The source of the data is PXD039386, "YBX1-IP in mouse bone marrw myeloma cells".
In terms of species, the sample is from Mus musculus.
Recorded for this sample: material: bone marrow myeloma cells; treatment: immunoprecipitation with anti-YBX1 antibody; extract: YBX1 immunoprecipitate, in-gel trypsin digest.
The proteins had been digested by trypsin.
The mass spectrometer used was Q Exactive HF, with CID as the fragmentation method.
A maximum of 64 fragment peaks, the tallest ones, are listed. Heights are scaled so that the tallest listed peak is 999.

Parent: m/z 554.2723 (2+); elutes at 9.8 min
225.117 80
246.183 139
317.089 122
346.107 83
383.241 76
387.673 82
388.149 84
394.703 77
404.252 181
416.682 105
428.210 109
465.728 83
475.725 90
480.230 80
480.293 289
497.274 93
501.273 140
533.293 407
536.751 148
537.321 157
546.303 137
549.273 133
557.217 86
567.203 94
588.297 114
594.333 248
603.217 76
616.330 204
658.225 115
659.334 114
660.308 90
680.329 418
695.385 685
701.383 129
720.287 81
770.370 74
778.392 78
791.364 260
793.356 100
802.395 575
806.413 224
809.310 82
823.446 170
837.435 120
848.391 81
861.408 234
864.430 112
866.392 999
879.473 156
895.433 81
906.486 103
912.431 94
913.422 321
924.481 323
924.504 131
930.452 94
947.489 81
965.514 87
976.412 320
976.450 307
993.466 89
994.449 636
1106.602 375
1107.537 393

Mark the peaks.
246.183	y2+
404.252	y4+
428.210	b3+
533.293	y5+
616.330	y6-CH4SO+
680.329	y6+
802.395	y7-CH4SO+
866.392	y7+
930.452	y8-CH4SO+
976.450	y8-H2O+
994.449	y8+
1107.537	parent+

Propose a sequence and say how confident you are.
LQE(cam)M(ox)ESAVK (confidence 90%)